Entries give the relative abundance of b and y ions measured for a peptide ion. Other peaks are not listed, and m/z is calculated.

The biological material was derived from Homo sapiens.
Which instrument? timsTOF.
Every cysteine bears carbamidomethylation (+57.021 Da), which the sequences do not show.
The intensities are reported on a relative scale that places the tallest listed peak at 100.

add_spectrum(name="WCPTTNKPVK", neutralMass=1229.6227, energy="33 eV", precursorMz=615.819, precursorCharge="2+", mzs=[347.117,471.329,646.265,686.420,787.467,884.520,985.456,1044.551], intensities=[36.6,45.1,18.9,56.0,10.9,100.0,34.3,33.2], ion=["b2","y4","b5","y6","y7","y8","b8","y9"])

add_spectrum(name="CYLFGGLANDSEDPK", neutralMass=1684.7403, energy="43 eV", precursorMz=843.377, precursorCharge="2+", mzs=[324.101,437.185,488.235,575.267,584.254,690.294,698.297,804.337,875.374,882.418,988.458,1045.480,1102.501,1111.488,1198.520,1249.570,1362.654], intensities=[100.0,87.1,97.0,47.5,81.2,57.4,33.7,37.6,31.7,37.6,57.4,43.6,19.8,40.6,43.6,42.6,68.3], ion=["b2","b3","y4","y5","b4","y6","b6","y7","y8","b8","y9","y10","y11","b10","b11","y12","y13"])

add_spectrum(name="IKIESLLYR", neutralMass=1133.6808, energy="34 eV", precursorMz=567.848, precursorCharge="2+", mzs=[242.186,338.182,355.270,451.266,564.350,651.382,684.429,780.425,893.509,1021.604], intensities=[6.4,37.2,5.8,55.1,55.1,100.0,27.6,73.1,90.4,32.7], ion=["b2","y2","b3","y3","y4","y5","b6","y6","y7","y8"])

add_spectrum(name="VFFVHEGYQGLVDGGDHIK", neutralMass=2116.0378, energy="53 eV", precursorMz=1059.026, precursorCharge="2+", mzs=[394.213,626.326,630.340,741.353,759.382,840.421,979.467,1010.527,1138.585,1358.670], intensities=[100.0,55.6,51.9,57.4,75.0,65.7,37.0,48.1,64.8,23.1], ion=["b3","y6","b5","y7","b6","y8","b8","y10","y11","y13"])

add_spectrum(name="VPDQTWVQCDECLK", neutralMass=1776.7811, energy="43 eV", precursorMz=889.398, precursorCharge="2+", mzs=[312.155,440.214,549.270,664.297,824.328,952.386,1051.455,1237.534], intensities=[50.8,63.9,37.7,100.0,44.3,31.2,32.0,18.0], ion=["b3","b4","y4","y5","y6","y7","y8","y9"])

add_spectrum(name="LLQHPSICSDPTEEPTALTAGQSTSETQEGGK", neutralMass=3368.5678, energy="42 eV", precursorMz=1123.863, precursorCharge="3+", mzs=[619.305,835.379,881.926,938.941,1023.459,1174.065,1208.539,1279.576,1311.621], intensities=[42.3,33.0,42.3,69.1,100.0,48.5,48.5,12.4,73.2], ion=["y6","y8","y18++","b17++","y10","b22++","y12","y13","b25++"])

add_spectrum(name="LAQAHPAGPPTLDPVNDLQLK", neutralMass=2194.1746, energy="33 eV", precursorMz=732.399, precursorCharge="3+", mzs=[313.187,422.227,463.769,470.754,501.340,521.277,521.282,521.283,577.819,577.824,616.366,618.336,635.333,676.875,689.373,730.409,733.394,746.394,829.478,843.447,847.928,906.486,926.531,1006.034,1041.548,1041.553,1041.557,1154.632,1154.642,1269.659], intensities=[45.4,47.2,100.0,68.1,38.0,67.6,44.4,70.4,74.1,29.6,10.2,27.8,64.4,40.7,24.5,16.2,50.0,28.2,23.1,19.4,32.9,41.7,84.7,29.2,42.1,16.7,24.1,26.4,21.8,22.2], ion=["b3","b9++","y8++","b10++","y4","b11++","y9++","b5","b12++","y10++","y5","b6","b13++","y12++","b7","y6","b15++","b8","y7","b9","b17++","y17++","y8","y19++","b11","y20++","y9","b12","y10","b13"])

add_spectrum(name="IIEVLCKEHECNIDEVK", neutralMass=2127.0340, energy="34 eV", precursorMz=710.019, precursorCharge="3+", mzs=[246.181,356.218,455.286,490.251,603.335,626.324,636.780,700.827,706.339,780.843,837.385,877.408,877.416,886.919,941.937,951.440,985.539,1007.982,1143.510,1272.552], intensities=[87.0,58.7,41.8,35.6,42.4,40.7,33.3,52.5,48.6,67.8,89.8,32.8,29.4,88.1,70.1,100.0,20.9,78.5,27.1,45.8], ion=["y2","b3","b4","y4","y5","b10++","y10++","y11++","b11++","y12++","y13++","y7","b14++","y14++","b15++","y15++","b8","y16++","y9","y10"])

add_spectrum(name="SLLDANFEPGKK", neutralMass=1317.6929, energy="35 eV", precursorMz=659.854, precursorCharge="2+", mzs=[429.282,558.325,614.314,705.393,761.383,819.436,890.425,890.473,987.478,1005.500,1118.584,1231.668], intensities=[100.0,18.6,34.9,14.0,27.0,25.6,6.0,11.6,27.9,37.2,25.6,9.8], ion=["y4","y5","b6","y6","b7","y7","b8","y8","b9","y9","y10","y11"])